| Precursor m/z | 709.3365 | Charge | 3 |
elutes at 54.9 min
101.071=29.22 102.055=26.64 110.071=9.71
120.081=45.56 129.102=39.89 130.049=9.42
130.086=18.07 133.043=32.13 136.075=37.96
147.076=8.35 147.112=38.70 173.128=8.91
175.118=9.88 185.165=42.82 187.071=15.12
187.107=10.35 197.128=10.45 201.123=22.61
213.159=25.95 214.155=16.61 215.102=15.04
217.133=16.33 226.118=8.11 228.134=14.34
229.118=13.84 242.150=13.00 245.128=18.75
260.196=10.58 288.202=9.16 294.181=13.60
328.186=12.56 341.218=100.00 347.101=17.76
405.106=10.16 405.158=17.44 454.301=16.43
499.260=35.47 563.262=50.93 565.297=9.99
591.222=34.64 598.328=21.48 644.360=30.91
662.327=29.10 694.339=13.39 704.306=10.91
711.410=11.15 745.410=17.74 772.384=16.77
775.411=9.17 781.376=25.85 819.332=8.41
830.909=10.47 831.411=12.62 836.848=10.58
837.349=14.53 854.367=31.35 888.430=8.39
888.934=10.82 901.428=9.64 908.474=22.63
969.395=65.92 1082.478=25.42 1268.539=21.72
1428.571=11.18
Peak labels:
- 147.112: y1 +K
- 260.196: y2 +I
- 565.297: y4 +DW(+3.99)
- 694.339: y5 +E
- 854.367: y6 +C(+57.02)
- 969.395: y7 +D
- 1082.478: y8 +I
- 1268.539: y10 +GE
- 1428.571: y11 +C(+57.02)
- 836.848: y13++ +PF
- 213.159: b2 +IV
- 341.218: b3 +Q
- 454.301: b4 +I
- 129.102: y1-H2O
- 130.086: y1-NH3
- 837.349: y6-NH3
- 185.165: a2
- 347.101: int C(+57.02)GE
- 405.106: int DC(+57.02)E
- 405.158: int PFC(+57.02)
- 591.222: int PFC(+57.02)GE
- 704.306: int PFC(+57.02)GEI
- 101.071: imm(Q)
- 102.055: imm(E)
- 120.081: imm(F)
- 133.043: imm(C(cam))
Putative IDs:
1. IVQIPFC(+57.02)GEIDC(+57.02)EDW(+3.99)IK - high
Chemical formula: C94H144N22O30S2
Cleavages seen: 12 of 16
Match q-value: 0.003
Protein: Bifunctional glutamate/proline--tRNA ligase (EPRS1, P07814)
Position in protein: 1442-1458
Measured neutral mass: 2124.988 Da
Stretches of unproven order: I1-V2, P5-F6, G8-E9, D14-W15

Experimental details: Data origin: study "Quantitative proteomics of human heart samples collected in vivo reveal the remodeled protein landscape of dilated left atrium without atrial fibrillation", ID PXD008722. The sample was prepared from Homo sapiens. Experimental condition: material: right atrium biopsy; clinical group: mitral valve regurgitation; fraction: 12. The proteins had been digested by trypsin. Instrument and fragmentation method: Q Exactive, HCD.